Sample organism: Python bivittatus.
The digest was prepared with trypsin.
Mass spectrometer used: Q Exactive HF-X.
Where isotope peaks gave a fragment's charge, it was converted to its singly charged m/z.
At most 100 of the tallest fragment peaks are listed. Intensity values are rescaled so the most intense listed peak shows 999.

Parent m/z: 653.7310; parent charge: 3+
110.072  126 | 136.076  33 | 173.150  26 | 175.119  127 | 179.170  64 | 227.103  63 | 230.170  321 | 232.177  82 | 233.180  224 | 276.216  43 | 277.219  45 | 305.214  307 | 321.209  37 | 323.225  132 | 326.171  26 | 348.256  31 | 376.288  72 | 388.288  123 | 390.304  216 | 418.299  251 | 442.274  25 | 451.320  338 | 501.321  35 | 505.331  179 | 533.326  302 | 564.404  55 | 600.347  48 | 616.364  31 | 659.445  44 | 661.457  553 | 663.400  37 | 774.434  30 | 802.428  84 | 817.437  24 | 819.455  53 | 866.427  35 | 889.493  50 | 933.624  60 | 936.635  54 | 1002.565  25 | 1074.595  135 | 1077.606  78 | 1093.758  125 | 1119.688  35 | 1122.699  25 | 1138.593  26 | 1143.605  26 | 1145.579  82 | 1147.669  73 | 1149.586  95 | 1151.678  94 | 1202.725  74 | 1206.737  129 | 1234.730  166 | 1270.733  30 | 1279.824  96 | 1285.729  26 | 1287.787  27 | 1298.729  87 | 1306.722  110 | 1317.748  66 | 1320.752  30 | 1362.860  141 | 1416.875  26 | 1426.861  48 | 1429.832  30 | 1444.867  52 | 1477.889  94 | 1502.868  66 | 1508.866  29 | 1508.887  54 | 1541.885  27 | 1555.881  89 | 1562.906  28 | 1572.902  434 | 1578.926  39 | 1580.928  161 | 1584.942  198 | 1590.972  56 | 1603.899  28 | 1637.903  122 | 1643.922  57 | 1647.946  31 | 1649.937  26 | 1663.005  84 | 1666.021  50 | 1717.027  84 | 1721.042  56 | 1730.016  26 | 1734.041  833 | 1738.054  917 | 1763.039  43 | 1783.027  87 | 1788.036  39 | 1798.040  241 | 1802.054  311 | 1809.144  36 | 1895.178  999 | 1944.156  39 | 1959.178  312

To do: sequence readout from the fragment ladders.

For precursor m/z 653.7310 and charge 3+: neutral mass 1958.171 Da.

From the C-terminus, the y series, with water plus one proton (19.018) as its origin:
y1 451.320: +432.302 = K(+304.21)
y2 564.404: +113.084 = L/I
y3 661.457: +97.053 = P
y4 1093.758: +432.301 = K(+304.21)
y 1279.824: +186.066 = a gap (could be W, or A + D, or E + G, in either order)
y 1426.861: +147.037 = M(+15.99)
y 1541.885: +115.024 = D
End of the y ladder to MH+: 417.29 = L/I with the terminal +304.21

b ladder, read from the N-terminal end, beginning with a proton (1.007):
b1 418.299: +417.292 = L/I with the terminal +304.21
b2 533.326: +115.027 = D
b 866.427: +333.101 = a gap (could be M(+15.99) + W, in either order)
b 1298.729: +432.302 = K(+304.21)
b 1508.866: +210.137 = a gap (could be L/I + P, in either order)
The last b ion falls 432.30 short of MH+ minus water, which corresponds to K(+304.21)

The steps fix (tmtpro)-LDM(ox)<186.066>K(tmtpro)PLK(tmtpro), where a mass stands for residues that they leave open. L stands for leucine or isoleucine, which have the same mass.

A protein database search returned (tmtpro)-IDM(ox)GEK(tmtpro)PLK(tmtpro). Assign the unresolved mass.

186.066 = GE (calculated 186.064)
Peptide mass: 1958.169 Da (calculated).

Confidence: near certain
Matched peaks:
- tag ion, 305.214
- a1, 390.304
- b1, 418.299
- y1, 451.320
- a2, 505.331
- b2, 533.326
- y2, 564.404
- b3-CH4SO, 616.364
- y3, 661.457
- b5-CH4SO, 802.428
- b5, 866.427
- y4, 1093.758
- b6-CH4SO, 1234.730
- a6, 1270.733
- y6, 1279.824
- b6, 1298.729
- y7-CH4SO, 1362.860
- y7, 1426.861
- b8-CH4SO, 1444.867
- y8-CH4SO, 1477.889
- b8, 1508.866
- y8, 1541.885
- prec, 1959.178